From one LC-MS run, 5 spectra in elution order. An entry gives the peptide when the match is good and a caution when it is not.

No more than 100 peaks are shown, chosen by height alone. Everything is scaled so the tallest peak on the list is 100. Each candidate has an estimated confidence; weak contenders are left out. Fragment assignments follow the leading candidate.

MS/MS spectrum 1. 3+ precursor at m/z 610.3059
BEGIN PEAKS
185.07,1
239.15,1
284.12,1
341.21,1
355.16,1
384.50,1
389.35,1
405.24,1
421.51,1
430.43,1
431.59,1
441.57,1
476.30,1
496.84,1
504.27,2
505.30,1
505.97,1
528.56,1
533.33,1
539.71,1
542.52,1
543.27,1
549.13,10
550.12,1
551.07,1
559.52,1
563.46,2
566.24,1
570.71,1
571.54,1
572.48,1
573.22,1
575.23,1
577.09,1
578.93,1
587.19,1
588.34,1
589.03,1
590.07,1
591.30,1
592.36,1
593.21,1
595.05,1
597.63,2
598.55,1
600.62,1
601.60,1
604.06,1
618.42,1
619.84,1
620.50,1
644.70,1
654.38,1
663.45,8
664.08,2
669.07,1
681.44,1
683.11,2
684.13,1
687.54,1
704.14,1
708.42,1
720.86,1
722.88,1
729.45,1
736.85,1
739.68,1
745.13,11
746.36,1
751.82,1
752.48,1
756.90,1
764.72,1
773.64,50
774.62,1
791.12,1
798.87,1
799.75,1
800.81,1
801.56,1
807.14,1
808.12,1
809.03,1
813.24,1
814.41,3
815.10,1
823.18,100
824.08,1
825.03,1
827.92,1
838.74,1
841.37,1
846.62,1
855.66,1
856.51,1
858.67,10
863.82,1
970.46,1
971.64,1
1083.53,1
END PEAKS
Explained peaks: y11^2+ or b12^2+ 663.45, y12^2+ 745.13, y13^2+ 773.64, y14^2+ 823.18, y15^2+ 858.67
Sequence: LAVGYSLDELQNDITR with a sodium ion in place of a proton (+21.982 Da) (unlocalised)
Confidence: 40%
Other possibilities: none found

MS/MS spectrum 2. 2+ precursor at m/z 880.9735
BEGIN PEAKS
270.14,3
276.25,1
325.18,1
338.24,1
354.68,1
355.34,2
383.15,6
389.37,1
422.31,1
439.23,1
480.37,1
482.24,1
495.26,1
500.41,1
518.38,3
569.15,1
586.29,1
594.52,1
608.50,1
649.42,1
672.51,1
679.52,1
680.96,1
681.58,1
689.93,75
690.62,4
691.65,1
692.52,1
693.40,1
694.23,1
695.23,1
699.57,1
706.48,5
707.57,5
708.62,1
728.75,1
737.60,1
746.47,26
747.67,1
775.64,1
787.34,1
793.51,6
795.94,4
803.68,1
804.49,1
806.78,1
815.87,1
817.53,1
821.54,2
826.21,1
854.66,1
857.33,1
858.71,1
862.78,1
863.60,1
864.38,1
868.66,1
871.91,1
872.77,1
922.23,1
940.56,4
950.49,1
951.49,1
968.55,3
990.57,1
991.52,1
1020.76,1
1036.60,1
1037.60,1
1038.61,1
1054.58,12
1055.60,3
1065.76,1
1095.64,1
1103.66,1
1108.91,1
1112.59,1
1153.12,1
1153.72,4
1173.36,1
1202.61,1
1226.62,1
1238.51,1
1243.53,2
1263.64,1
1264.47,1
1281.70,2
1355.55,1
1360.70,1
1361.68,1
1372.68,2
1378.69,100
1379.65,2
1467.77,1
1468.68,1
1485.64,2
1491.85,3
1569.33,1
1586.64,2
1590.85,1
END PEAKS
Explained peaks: b3 270.14, a4 355.34, b4 383.15, y4 518.38, y12^2+ 689.93, b7-17 690.62, b7-17 isotope 691.65, y6 706.48, b7 707.57, b7 isotope 708.62, y13^2+ 746.47, y7 793.51, y14^2+ 795.94, b8 821.54, b9 968.55, y9 1054.58, y10 1153.72, b12 1243.53, b13 1372.68, y12 1378.69, y12 isotope 1379.65, y13 1491.85, b15 1586.64
Sequence: GIVIPQVNFSGMELTR
Confidence: 99%
Other possibilities: none found
PTMs: none | Calculated mass: 1759.9291 Da | Specificity: one end was not made by the enzyme

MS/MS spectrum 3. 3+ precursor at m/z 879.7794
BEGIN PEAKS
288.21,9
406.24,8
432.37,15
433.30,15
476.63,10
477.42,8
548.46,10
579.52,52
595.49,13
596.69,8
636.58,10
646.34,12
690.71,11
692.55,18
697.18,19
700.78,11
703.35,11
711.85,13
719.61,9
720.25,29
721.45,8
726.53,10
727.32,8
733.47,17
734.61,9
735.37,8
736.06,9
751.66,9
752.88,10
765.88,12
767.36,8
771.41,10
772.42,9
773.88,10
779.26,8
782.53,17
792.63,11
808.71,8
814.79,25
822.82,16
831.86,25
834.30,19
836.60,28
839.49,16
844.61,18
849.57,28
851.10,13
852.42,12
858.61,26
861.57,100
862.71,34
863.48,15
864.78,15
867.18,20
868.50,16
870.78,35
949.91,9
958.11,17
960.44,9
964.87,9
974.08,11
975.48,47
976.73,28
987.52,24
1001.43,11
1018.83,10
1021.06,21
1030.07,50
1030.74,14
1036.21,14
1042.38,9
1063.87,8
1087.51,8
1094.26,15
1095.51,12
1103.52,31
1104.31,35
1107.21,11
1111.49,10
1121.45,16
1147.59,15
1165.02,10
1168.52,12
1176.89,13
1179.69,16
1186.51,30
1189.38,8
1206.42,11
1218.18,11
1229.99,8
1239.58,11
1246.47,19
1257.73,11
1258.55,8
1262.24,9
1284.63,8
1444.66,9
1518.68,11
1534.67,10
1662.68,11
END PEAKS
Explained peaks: y3 432.37, y4 579.52, y5 692.55, y11^2+ 726.53, b15^2+ 767.36, b16^2+ 831.86, y13^2+ 839.49, b10 960.44, y7 975.48, b19^2+ 1030.07, y8-17 1087.51, b20^2+ 1103.52, y8 or y18^2+ 1104.31, b21^2+ or b12-18 1168.52, b12 1186.51, b13 1257.73, b13 isotope 1258.55, b16 1662.68
Sequence: ASLGTSSN[+0.9840]QILIAFEEPWLFEQR
Confidence: 55%
Other possibilities: ASLGTSSNQ[+0.9840]ILIAFEEPWLFEQR (prob. 25%)

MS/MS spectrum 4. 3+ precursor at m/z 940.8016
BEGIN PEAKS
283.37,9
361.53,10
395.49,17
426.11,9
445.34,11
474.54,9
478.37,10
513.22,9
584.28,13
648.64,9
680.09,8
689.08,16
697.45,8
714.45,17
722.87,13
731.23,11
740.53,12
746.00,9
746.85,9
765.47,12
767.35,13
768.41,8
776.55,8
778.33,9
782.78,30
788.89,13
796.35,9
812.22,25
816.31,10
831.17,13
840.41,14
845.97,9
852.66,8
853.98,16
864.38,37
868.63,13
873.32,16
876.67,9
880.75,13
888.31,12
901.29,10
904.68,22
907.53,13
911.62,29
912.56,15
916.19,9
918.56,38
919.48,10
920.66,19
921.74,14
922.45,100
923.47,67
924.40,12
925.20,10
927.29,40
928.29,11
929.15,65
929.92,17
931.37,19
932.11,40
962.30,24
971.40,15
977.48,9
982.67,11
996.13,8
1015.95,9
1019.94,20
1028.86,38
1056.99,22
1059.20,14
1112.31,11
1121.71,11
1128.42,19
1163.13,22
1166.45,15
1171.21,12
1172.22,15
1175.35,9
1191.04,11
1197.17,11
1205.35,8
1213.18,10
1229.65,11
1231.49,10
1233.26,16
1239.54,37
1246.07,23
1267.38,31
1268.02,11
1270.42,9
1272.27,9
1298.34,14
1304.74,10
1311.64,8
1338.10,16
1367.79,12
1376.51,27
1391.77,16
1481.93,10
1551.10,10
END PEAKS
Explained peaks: b14^2+ 722.87, y6 765.47, b15^2+ 796.35, y14^2+ 845.97, b17^2+ 920.66, b19^2+ 1028.86, b20^2+ 1121.71, y9 1128.42, b21^2+ 1172.22, y10 1229.65, b23^2+ 1272.27, y23^2+ 1304.74, y11 1376.51
Sequence: VIEVHIGTLPADQAFTFTDWTAEMK
Confidence: 99%
Other possibilities: none found
PTMs: none | Calculated mass: 2819.3840 Da

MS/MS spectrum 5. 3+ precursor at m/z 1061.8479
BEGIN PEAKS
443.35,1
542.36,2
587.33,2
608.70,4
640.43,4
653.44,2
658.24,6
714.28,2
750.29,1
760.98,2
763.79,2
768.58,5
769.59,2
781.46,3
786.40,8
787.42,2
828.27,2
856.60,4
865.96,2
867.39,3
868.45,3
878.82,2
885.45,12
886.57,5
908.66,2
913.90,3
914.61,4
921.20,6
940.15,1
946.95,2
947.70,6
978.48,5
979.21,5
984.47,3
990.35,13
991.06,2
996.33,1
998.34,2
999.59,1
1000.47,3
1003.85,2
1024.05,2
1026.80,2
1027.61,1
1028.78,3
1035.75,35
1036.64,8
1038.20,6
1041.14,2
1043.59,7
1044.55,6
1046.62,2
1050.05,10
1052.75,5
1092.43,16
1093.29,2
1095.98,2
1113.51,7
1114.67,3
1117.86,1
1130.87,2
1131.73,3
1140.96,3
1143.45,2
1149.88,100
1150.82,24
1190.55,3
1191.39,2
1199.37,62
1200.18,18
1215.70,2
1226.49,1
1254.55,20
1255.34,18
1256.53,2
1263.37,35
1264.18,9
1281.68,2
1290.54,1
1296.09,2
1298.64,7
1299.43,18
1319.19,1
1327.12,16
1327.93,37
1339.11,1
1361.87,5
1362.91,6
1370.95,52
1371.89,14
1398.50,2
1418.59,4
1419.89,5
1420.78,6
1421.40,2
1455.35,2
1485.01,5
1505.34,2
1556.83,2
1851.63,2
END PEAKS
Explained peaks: b7-18 640.43, b7 658.24, b8 786.40, b8 isotope 787.42, b9-18 867.39, b9-17 868.45, b9 885.45, b9 isotope 886.57, y25^3+ 913.90, y26^3+ 946.95, b10 1000.47, b21-18^2+ or b21-17^2+ 1092.43, b11 1113.51, b11 isotope 1114.67, y10 1199.37, y10 isotope 1200.18, y24^2+ 1327.12, y26^2+ 1419.89
Sequence: ITEVSGAQVDIN[+0.9840]DEGQVLIFATDKESMDR selected as M+2
Confidence: 55%
Other possibilities: ITEVSGAQVDINDEGQ[+0.9840]VLIFATDKESMDR selected as M+2 (prob. 15%)

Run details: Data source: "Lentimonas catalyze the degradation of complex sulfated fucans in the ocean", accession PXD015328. Cells harvested mid-exponential, washed, sonicated for soluble proteins; 15 µg separated by SDS-PAGE, lanes cut into ten slices, trypsin in-gel digestion; nanoACQUITY UPLC C18 reversed-phase coupled to LTQ-Orbitrap MS/MS. Conditions of this sample: organism: Lentimonas sp; material: cells; extract: soluble proteins, in-gel tryptic digest. Proteins were cut into peptides with trypsin. Instrument and fragmentation method: LTQ Orbitrap, CID. Fragment tolerance: 0.5 m/z.